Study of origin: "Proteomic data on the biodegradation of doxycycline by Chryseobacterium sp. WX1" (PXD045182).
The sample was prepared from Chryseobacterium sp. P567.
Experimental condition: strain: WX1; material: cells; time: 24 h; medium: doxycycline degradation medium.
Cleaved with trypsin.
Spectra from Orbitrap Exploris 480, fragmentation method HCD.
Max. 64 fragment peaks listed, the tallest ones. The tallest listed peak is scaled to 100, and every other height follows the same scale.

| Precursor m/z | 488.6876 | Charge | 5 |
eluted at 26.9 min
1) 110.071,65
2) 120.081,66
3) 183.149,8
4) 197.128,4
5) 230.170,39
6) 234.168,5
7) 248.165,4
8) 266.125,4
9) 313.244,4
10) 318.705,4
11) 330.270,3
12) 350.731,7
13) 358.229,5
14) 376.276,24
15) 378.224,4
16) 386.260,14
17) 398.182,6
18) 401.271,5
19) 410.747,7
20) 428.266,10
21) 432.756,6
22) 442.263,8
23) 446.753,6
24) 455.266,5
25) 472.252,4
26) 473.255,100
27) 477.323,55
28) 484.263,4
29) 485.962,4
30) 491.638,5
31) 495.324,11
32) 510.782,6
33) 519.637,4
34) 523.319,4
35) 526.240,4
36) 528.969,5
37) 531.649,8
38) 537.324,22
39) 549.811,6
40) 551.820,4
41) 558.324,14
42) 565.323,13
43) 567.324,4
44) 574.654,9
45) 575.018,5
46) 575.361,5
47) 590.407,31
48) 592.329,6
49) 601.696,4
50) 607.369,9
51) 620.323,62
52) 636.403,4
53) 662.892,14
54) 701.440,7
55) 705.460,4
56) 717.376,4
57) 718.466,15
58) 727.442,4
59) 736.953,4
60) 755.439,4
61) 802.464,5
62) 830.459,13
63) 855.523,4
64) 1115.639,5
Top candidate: [+229.1629]-AGDFPIHK[+229.1629]PYHQLTK[+229.1629]
P(correct): 99%
Other possibilities: n/a
PTMs: a TMT 6/10/11-plex tag on the N-terminus, a TMT 6/10/11-plex tag on K8 and a TMT 6/10/11-plex tag on K15 | Molecular formula: C106[13C]12H182N25[15N]3O27 | Precursor mass error: -1.1 ppm | Matched intensity: 82% | Bonds covered: 12 of 14 | Stretches of unproven order: A1-G2, P9-Y10
Matched peaks:
1) 110.071,65 "H immonium"
2) 120.081,66 "F immonium"
3) 183.149,8 "?"
4) 197.128,4 "?"
5) 230.170,39 "whole tag"
6) 234.168,5 "?"
7) 248.165,4 "?"
8) 266.125,4 "HQ internal"
9) 313.244,4 "?"
10) 318.705,4 "?"
11) 330.270,3 "?"
12) 350.731,7 "y4-H2O 2+"
13) 358.229,5 "b2"
14) 376.276,24 "y1"
15) 378.224,4 "?"
16) 386.260,14 "?"
17) 398.182,6 "PYH internal"
18) 401.271,5 "?"
19) 410.747,7 "?"
20) 428.266,10 "y5 2+"
21) 432.756,6 "?"
22) 442.263,8 "b8 3+"
23) 446.753,6 "?"
24) 455.266,5 "?"
25) 472.252,4 "?"
26) 473.255,100 "b3"
27) 477.323,55 "y2"
28) 484.263,4 "b7 2+"
29) 485.962,4 "?"
30) 491.638,5 "y8 3+"
31) 495.324,11 "HK[+229.1629] internal"
32) 510.782,6 "?"
33) 519.637,4 "?"
34) 523.319,4 "?"
35) 526.240,4 "PYHQ internal"
36) 528.969,5 "b10 3+"
37) 531.649,8 "?"
38) 537.324,22 "y9 3+"
39) 549.811,6 "y7-NH3 2+"
40) 551.820,4 "?"
41) 558.324,14 "y7 2+"
42) 565.323,13 "?"
43) 567.324,4 "?"
44) 574.654,9 "b11 3+"
45) 575.018,5 "y10 3+"
46) 575.361,5 "?"
47) 590.407,31 "y3"
48) 592.329,6 "a4"
49) 601.696,4 "?"
50) 607.369,9 "y11 3+"
51) 620.323,62 "b4"
52) 636.403,4 "?"
53) 662.892,14 "b8 2+"
54) 701.440,7 "y4-NH3"
55) 705.460,4 "PIHK[+229.1629] internal"
56) 717.376,4 "b5"
57) 718.466,15 "y4"
58) 727.442,4 "?"
59) 736.953,4 "y8 2+"
60) 755.439,4 "HK[+229.1629]PY internal"
61) 802.464,5 "a6"
62) 830.459,13 "b6"
63) 855.523,4 "y5"
64) 1115.639,5 "y7"